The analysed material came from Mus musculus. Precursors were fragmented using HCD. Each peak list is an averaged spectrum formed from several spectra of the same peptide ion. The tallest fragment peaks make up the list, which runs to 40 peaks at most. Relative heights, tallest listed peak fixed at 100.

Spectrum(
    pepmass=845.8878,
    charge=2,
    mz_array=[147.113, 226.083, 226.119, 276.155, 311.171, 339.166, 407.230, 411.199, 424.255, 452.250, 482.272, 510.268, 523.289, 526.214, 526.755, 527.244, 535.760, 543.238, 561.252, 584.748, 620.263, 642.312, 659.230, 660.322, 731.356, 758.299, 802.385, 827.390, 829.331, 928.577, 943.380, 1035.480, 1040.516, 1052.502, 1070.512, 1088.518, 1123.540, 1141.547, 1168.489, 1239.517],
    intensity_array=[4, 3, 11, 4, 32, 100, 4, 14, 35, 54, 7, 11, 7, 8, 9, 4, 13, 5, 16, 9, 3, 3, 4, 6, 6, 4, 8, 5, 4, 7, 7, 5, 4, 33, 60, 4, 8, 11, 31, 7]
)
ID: Q[-17.0265]NLLAPQNAVSS[+79.9663]EEK, probability 50% / Q[-17.0265]NLLAPQNAVS[+79.9663]SEEK, probability 45%
From protein: Osteopontin (Spp1, P10923) | Organism: Mus musculus
Identified fragments, assuming the first:
- 147.113: y1
- 226.083: b2
- 226.119: internal-PQ
- 276.155: y2
- 311.171: a3
- 339.166: b3
- 411.199: internal-APQN
- 424.255: a4
- 452.250: b4
- 510.268: internal-PQNAV
- 523.289: b5
- 535.760: y10-98(2+)
- 561.252: y5-98
- 584.748: y10(2+)
- 620.263: y11(2+)
- 659.230: y5
- 660.322: y6-98
- 758.299: y6
- 829.331: y7
- 943.380: y8
- 1070.512: y10-98
- 1141.547: y11-98
- 1168.489: y10
- 1239.517: y11